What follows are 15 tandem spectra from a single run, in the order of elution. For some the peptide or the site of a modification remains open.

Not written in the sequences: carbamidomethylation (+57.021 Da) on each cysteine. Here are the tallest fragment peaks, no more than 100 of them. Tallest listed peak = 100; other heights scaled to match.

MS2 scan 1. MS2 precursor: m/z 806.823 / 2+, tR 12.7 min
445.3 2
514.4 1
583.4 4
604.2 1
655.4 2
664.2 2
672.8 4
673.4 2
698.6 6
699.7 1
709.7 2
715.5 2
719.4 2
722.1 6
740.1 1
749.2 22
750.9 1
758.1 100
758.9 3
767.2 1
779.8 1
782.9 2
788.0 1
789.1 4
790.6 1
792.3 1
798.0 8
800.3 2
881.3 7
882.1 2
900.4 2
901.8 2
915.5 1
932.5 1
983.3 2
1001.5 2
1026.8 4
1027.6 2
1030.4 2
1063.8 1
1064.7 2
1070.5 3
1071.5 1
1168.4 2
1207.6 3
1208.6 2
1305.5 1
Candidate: IGHHS[Phospho]TSDDSSAYR
Conf.: 90%
Fragment ions:
445.3 b4
514.4 b5-H3PO4
583.4 y5
672.8 y12-H3PO4²⁺
722.1 y12²⁺
758.1 precursor-H3PO4²⁺
798.0 precursor-H2O²⁺
932.5 b9-H3PO4
1001.5 y9
1030.4 b9
1070.5 y10-H3PO4
1071.5 y10-H3PO4+i
1207.6 y11-H3PO4
1208.6 y11-H3PO4+i

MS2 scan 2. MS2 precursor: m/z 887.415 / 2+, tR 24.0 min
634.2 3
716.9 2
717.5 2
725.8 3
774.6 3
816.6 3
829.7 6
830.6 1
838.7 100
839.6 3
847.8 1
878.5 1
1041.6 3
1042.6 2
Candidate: [Gln->pyro-Glu]-QDS[Phospho]NPKPKPSNEITR
Conf.: 80%
Not ruled out: [Gln->pyro-Glu]-QDSNPKPKPS[Phospho]NEITR, 5%
Positional isomers that this scan does not fully resolve.
Fragment ions for the leading candidate:
634.2 y11²⁺
725.8 y13-H3PO4²⁺
774.6 y13²⁺
816.6 y7
838.7 precursor-H3PO4²⁺
1041.6 y9
1042.6 y9+i

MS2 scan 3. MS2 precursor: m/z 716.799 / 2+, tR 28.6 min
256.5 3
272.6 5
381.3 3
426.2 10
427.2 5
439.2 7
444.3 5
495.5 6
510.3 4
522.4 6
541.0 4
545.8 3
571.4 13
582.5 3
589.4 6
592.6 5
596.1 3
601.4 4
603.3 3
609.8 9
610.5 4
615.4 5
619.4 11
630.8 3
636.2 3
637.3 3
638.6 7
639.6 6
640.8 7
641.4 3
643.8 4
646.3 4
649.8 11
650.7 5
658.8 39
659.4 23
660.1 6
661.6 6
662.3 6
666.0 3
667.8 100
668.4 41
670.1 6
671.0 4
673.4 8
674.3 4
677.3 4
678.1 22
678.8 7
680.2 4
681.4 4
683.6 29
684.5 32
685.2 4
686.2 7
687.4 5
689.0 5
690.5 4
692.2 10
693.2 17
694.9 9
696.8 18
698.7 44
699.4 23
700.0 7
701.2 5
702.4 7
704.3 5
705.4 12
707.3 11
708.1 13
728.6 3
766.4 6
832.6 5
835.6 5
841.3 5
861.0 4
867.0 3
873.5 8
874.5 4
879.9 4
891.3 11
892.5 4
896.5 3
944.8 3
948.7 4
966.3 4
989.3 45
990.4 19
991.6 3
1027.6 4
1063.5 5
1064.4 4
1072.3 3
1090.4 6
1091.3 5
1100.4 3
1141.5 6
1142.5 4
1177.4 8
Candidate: VGVSTPSS[Phospho]GAAS[Phospho]PR
Conf.: 60%
Not ruled out: VGVSTPS[Phospho]SGAAS[Phospho]PR, 35%
Positional isomers that this scan does not fully resolve.
Fragment ions for the leading candidate:
426.2 b5-H2O
439.2 y3
444.3 b5
510.3 y4
667.8 precursor-H3PO4²⁺
707.3 y7-H3PO4
708.1 precursor-H2O²⁺
891.3 y9-H3PO4
892.5 y9-H3PO4+i
896.5 b11-H3PO4
989.3 y9
990.4 y9+i
1063.5 b12-H3PO4
1064.4 b12-H3PO4+i
1090.4 y10
1091.3 y10+i
1177.4 y11

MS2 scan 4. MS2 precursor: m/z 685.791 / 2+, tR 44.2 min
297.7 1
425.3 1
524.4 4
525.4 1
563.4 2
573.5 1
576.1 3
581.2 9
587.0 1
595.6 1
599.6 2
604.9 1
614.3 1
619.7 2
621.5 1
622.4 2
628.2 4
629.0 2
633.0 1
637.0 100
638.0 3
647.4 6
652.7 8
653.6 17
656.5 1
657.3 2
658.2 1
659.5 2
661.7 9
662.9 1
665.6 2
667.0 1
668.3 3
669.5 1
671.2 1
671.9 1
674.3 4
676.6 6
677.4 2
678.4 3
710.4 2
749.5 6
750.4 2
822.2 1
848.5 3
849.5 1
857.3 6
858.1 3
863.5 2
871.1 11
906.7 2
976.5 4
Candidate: AS[Phospho]GVQVADEVCR
Conf.: 90%
Fragment ions:
425.3 b5-H3PO4
524.4 b6-H3PO4
525.4 b6-H3PO4+i
563.4 y4
637.0 precursor-H3PO4²⁺
678.4 y5
710.4 b8-H3PO4
749.5 y6
750.4 y6+i
848.5 y7
849.5 y7+i
976.5 y8

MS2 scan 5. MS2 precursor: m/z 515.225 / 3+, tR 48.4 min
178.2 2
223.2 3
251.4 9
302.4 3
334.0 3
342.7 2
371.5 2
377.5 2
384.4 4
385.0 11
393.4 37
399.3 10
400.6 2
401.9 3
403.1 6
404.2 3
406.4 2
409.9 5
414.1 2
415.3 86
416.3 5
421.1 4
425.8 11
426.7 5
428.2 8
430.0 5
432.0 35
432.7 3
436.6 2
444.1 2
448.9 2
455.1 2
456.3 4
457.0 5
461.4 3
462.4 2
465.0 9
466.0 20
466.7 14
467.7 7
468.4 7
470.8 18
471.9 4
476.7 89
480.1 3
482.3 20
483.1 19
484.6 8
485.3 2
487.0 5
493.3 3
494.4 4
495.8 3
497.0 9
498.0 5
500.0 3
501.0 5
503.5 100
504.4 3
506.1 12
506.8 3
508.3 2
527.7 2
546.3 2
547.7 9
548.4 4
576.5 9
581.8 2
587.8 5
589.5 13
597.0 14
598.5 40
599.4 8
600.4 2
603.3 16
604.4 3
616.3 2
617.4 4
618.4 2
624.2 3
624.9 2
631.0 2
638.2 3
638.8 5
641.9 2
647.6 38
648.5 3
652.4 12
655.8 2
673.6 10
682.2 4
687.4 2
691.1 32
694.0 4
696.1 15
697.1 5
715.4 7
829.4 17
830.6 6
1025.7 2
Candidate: YSTS[Phospho]PVPEHFGSR
Conf.: 98%
Fragment ions:
223.2 a2
415.3 y7²⁺
432.0 y11³⁺
465.0 y8²⁺
466.0 y4
547.7 y10-H3PO4²⁺
597.0 y10²⁺
598.5 y11-H3PO4²⁺
603.3 y5
604.4 y5+i
616.3 b5
617.4 b6-H3PO4
647.6 y11²⁺
691.1 y12²⁺
829.4 y7
830.6 y7+i
1025.7 y9

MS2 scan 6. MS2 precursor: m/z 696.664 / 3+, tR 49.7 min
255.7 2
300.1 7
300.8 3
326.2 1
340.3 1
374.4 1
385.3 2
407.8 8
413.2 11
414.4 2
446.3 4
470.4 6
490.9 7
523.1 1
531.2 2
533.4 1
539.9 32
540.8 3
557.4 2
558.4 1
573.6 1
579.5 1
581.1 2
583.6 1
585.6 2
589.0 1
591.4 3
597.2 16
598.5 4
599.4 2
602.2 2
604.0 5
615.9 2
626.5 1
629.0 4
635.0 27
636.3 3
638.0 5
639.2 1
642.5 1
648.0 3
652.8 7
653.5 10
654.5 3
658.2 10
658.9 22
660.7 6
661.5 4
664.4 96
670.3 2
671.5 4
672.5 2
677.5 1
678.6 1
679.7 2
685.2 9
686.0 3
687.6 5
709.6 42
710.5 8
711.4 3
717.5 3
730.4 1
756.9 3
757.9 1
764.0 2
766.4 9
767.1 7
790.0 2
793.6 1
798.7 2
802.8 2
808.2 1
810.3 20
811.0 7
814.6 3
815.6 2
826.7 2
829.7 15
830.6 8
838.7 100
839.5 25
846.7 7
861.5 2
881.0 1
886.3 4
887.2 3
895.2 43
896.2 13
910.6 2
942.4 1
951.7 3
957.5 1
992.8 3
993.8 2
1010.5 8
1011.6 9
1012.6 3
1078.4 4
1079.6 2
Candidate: DALLGSNPNKPS[Phospho]PPSSPSSR
Conf.: 98%
Fragment ions:
300.1 b3
407.8 y8²⁺
413.2 b4
414.4 b4+i
446.3 y4
470.4 b5
539.9 y10²⁺
597.2 y17³⁺
604.0 y11²⁺
635.0 y18³⁺
658.2 y19³⁺
664.4 precursor-H3PO4³⁺
709.6 y13²⁺
766.4 y14²⁺
810.3 y15²⁺
814.6 y8
815.6 y8+i
838.7 y16²⁺
895.2 y17²⁺
1010.5 b10
1078.4 y10
1079.6 y10+i

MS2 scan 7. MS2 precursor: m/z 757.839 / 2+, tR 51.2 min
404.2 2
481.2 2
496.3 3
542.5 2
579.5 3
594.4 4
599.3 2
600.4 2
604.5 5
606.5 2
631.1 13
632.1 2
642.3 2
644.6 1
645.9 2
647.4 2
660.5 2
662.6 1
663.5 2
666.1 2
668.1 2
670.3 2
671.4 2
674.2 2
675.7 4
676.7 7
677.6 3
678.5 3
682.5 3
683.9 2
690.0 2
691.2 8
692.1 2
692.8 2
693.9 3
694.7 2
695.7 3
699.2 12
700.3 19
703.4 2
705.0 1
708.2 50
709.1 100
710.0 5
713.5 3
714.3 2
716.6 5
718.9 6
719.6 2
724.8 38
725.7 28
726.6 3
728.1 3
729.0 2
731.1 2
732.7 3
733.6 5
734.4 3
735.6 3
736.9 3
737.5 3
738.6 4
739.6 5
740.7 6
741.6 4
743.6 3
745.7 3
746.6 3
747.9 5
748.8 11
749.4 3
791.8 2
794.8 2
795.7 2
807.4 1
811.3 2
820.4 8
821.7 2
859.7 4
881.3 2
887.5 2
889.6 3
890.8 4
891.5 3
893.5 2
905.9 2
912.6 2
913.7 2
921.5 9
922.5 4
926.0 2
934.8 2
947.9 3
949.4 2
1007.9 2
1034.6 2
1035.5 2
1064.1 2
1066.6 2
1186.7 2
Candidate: SS[Phospho]PELTSESLTQR
Conf.: 55%
Not ruled out: S[Phospho]SPELTSESLTQR, 40%
Positional isomers that this scan does not fully resolve.
Fragment ions for the leading candidate:
496.3 b5-H3PO4
594.4 b5
604.5 y5
631.1 y11²⁺
709.1 precursor-H3PO4²⁺
748.8 precursor-H2O²⁺
820.4 y7
921.5 y8
922.5 y8+i

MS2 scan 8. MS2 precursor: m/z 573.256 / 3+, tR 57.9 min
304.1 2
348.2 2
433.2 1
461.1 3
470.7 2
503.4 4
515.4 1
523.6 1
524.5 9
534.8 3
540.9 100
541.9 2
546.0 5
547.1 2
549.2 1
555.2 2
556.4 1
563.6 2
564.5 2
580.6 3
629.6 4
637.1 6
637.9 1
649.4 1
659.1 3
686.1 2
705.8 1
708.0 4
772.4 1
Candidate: [Gln->pyro-Glu]-QVHIS[Phospho]GIRDSEEER
Conf.: 95%
Fragment ions:
461.1 b4
540.9 precursor-H3PO4³⁺
546.0 y9²⁺
629.6 y10²⁺
659.1 b12-H3PO4²⁺
708.0 b12²⁺

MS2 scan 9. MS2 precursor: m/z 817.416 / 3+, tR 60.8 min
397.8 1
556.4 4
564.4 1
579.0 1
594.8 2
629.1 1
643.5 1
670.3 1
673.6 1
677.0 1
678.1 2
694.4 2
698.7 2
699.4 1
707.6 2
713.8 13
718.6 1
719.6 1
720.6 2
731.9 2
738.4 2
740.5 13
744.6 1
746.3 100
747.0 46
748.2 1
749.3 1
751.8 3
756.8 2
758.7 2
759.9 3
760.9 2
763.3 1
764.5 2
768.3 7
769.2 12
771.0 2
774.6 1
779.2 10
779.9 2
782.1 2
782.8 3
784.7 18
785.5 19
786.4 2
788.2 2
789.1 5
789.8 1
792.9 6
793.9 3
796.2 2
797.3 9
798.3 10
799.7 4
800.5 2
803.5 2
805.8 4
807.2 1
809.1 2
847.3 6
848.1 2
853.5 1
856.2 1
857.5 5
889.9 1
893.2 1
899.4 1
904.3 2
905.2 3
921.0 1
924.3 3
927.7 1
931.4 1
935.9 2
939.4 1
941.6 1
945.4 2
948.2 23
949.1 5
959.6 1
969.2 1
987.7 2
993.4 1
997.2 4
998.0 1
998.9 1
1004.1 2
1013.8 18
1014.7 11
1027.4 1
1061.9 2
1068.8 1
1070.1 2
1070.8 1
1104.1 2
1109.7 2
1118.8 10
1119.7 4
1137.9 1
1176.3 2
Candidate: VDPIMSDVTPTS[Phospho]PKKTSATAVPK
Conf.: 85%
Not ruled out: VDPIMSDVTPT[Phospho]SPKKTSATAVPK, 5%
Positional isomers that this scan does not fully resolve.
Fragment ions for the leading candidate:
713.8 y20³⁺ or y21-H3PO4³⁺
746.3 y21³⁺
747.0 y14²⁺
797.3 y15²⁺
798.3 y16-H3PO4²⁺
857.5 b8
948.2 y18²⁺
1013.8 y19²⁺
1118.8 y21²⁺
1176.3 y22²⁺

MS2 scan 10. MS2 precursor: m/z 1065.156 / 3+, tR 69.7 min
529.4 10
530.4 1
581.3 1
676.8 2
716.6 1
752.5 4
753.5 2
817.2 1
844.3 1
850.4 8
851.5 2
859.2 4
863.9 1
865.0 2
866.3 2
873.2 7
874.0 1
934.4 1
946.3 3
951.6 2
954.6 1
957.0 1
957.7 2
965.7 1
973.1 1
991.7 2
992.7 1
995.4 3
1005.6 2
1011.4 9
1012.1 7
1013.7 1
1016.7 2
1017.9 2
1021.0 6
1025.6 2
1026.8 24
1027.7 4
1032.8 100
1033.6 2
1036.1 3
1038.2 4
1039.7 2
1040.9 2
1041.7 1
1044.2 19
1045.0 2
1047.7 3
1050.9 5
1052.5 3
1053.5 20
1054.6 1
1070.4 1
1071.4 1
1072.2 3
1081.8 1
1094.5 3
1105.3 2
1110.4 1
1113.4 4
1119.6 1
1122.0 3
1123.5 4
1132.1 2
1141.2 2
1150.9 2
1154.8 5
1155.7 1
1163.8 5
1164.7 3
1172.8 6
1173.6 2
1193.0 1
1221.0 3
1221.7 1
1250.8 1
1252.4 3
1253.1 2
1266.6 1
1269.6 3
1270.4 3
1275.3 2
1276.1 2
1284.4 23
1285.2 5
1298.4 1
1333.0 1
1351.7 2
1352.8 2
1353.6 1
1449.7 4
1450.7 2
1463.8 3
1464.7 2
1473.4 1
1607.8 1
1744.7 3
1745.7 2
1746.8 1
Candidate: [Gln->pyro-Glu]-QVM[Oxidation]GPSGPGFHGNVVSGHPASAATTPGS[Phospho]PSLGR
Conf.: 95%
Fragment ions:
529.4 y5
530.4 y5+i
752.5 y8-H3PO4
753.5 y8-H3PO4+i
850.4 y8
851.5 y8+i
1026.8 b22-H2O²⁺
1032.8 precursor-H3PO4³⁺
1036.1 b22²⁺
1052.5 y10
1094.5 b11
1122.0 b24²⁺
1123.5 y11
1269.6 y26²⁺
1284.4 b28-H3PO4²⁺
1351.7 y15-H3PO4
1352.8 y15-H3PO4+i
1449.7 y15
1450.7 y15+i
1463.8 b15
1464.7 b15+i
1744.7 b18
1745.7 b18+i

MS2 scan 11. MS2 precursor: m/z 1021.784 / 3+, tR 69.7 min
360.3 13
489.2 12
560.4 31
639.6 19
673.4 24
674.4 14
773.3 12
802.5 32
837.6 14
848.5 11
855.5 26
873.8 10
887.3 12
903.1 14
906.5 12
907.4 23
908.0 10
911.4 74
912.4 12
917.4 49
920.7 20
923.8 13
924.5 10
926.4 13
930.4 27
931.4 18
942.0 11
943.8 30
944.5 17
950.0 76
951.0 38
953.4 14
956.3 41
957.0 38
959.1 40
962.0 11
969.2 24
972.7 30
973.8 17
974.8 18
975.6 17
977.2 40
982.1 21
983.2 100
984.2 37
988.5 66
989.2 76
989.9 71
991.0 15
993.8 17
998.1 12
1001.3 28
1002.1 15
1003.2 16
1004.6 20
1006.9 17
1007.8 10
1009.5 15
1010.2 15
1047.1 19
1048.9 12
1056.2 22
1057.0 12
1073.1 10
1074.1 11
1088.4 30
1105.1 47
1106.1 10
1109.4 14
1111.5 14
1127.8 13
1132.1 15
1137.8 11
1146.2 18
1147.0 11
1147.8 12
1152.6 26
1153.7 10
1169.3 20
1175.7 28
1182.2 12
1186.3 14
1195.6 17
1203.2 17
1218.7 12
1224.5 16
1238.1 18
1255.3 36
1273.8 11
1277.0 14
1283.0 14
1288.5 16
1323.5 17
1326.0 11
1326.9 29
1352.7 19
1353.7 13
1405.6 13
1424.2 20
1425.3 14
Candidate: SEPVSVQKPTVTS[Phospho]VCS[Phospho]ESAQELAEGQR
Conf.: 55%
Not ruled out: SEPVSVQKPTVT[Phospho]SVCS[Phospho]ESAQELAEGQR, 25%; SEPVSVQKPTVT[Phospho]S[Phospho]VCSESAQELAEGQR, 10%
Positional isomers that this scan does not fully resolve.
Fragment ions for the leading candidate:
360.3 y3
489.2 y4
560.4 y5
673.4 y6
674.4 y6+i
802.5 y7
855.5 b8
917.4 y24³⁺ or y25-H3PO4³⁺
930.4 y8
931.4 y8+i
950.0 y25³⁺
956.3 y16²⁺
983.2 b18-H3PO4²⁺
988.5 b17²⁺
989.2 precursor-H3PO4³⁺
1088.4 y10
1105.1 y19²⁺
1152.6 b11
1153.7 b11+i
1169.3 y20²⁺
1326.0 y23²⁺
1352.7 b24²⁺
1424.2 y25²⁺

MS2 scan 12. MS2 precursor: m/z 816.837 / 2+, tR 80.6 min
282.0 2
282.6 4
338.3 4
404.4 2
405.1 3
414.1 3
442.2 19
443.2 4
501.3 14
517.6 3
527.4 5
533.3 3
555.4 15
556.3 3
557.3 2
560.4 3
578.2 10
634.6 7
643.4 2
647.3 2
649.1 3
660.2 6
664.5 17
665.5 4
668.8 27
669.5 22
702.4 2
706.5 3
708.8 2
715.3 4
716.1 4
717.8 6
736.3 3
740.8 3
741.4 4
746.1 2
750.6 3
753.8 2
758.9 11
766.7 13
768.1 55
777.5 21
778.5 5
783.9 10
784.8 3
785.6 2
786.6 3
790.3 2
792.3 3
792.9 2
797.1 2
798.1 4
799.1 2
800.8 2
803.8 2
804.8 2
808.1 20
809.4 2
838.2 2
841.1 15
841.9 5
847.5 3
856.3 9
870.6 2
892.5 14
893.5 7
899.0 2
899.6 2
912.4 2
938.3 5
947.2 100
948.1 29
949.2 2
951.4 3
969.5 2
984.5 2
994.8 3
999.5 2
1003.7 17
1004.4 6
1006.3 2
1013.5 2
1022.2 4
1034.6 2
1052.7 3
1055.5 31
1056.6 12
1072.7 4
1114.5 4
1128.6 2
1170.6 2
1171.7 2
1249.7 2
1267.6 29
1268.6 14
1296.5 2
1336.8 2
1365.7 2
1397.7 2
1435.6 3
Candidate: TPS[Phospho]PDYDLYYYR
Conf.: 99%
Fragment ions:
501.3 y3
578.2 b5
643.4 b6-H3PO4
647.3 y4-NH3
664.5 y4
665.5 y4+i
668.8 y10-H3PO4²⁺
741.4 b6
766.7 y11²⁺
768.1 precursor-H3PO4²⁺
777.5 y5
778.5 y5+i
808.1 precursor-H2O²⁺
838.2 b7-H2O
856.3 b7
892.5 y6
893.5 y6+i
951.4 b8-H2O
969.5 b8
1055.5 y7
1056.6 y7+i
1114.5 b9-H2O
1170.6 y8
1249.7 y9-H2O
1267.6 y9
1268.6 y9+i
1336.8 y10-H3PO4

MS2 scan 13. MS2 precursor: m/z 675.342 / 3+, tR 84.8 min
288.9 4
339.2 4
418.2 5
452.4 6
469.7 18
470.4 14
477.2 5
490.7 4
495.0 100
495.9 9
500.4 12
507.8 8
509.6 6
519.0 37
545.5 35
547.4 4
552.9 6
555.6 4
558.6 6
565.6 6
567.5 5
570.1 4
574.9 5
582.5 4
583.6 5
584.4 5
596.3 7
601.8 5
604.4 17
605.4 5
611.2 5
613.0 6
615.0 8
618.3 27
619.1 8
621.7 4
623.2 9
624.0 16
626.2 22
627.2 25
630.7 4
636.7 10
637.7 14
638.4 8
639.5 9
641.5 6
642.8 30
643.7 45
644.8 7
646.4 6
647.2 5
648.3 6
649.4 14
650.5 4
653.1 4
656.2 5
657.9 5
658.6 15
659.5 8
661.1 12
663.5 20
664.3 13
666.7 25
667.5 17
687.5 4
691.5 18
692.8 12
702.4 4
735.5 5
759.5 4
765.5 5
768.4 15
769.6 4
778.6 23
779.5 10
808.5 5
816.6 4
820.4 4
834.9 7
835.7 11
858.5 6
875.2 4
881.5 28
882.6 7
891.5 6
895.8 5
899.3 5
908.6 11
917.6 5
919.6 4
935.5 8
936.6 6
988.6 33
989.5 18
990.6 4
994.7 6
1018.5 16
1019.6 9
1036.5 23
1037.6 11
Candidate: KGLAS[Phospho]PTSITPISSPLCSK
Conf.: 85%
Not ruled out: KGLASPTS[Phospho]ITPISSPLCSK, 5%
Positional isomers that this scan does not fully resolve.
Fragment ions for the leading candidate:
495.0 y9²⁺
519.0 b10²⁺
545.5 y10²⁺
604.4 y5
605.4 y5+i
615.0 b12-H2O²⁺
624.0 b12²⁺
642.8 precursor-H3PO4³⁺
658.6 b13-H2O²⁺
691.5 y6
778.6 y7
779.5 y7+i
891.5 y8
935.5 b9
936.6 b9+i
988.6 y9
989.5 y9+i
1036.5 b10
1037.6 b10+i

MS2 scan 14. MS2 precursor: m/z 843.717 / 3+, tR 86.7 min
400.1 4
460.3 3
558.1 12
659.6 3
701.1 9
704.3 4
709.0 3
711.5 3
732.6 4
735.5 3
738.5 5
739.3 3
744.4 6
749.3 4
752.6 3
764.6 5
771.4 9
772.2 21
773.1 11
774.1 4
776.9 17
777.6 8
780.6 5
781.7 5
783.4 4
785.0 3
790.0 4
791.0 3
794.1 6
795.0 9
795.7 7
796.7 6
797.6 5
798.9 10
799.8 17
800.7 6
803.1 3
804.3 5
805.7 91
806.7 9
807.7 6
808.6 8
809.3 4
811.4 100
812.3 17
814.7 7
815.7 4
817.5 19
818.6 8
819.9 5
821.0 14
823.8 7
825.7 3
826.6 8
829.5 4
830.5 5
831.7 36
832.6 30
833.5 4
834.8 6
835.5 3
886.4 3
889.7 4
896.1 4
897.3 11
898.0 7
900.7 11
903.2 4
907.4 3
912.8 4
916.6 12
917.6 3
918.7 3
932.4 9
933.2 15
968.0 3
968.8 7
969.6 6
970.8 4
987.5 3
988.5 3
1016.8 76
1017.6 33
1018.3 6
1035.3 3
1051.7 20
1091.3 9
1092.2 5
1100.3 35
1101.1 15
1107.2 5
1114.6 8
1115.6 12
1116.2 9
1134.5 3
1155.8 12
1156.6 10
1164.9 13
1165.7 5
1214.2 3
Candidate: NSES[Phospho]PAAIHPCGNPTVIEDALEK
Conf.: 95%
Fragment ions:
460.3 y4
558.1 y10²⁺
659.6 b13-H3PO4²⁺
772.2 y14²⁺
776.9 y21³⁺
805.7 y22³⁺
811.4 precursor-H3PO4³⁺
817.5 y7
818.6 y7+i
897.3 y16²⁺
916.6 y8
917.6 y8+i
932.4 y17²⁺
987.5 b9
1016.8 y19²⁺
1091.3 y20-H2O²⁺
1100.3 y20²⁺
1114.6 y10
1115.6 y21-H3PO4²⁺
1155.8 y21-H2O²⁺
1164.9 y21²⁺

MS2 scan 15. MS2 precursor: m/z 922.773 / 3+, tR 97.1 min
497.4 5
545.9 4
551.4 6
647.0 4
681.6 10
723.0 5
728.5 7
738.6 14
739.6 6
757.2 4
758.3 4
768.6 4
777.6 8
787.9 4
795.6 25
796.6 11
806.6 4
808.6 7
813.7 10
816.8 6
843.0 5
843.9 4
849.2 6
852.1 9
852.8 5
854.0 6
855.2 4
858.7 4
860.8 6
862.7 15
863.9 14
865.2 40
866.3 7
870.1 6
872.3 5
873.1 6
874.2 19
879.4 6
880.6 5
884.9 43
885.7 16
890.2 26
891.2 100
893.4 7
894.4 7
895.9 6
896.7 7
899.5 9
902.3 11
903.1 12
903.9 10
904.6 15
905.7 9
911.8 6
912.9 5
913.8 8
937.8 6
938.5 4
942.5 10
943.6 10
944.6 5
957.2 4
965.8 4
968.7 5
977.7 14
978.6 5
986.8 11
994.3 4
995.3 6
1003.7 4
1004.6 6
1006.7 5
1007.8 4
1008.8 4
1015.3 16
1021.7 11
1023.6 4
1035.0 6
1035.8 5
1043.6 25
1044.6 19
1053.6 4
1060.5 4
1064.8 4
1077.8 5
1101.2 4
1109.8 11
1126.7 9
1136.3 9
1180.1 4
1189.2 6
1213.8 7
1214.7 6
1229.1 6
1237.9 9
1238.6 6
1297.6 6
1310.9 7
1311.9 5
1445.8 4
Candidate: GPRPGS[Phospho]LDYSSGEGLGLTFGGPSPGPVK
Conf.: 80%
Fragment ions:
497.4 y5
681.6 y7
738.6 y8
739.6 y8+i
777.6 b15²⁺
795.6 y9
796.6 y9+i
813.7 b17-H3PO4²⁺
862.7 b17²⁺
890.2 precursor-H3PO4³⁺
937.8 b19-H3PO4²⁺
942.5 y10
977.7 b19-H2O²⁺
986.8 b19²⁺
1015.3 b20²⁺
1023.6 b9
1043.6 y11 or b21²⁺
1126.7 b23-H2O²⁺
1213.8 y13
1214.7 y13+i

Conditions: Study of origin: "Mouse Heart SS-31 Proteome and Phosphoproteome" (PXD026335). Taxon: Mus musculus. Proteins were digested with trypsin. These are CID spectra. MS2 resolution: low (0.5 m/z tolerance).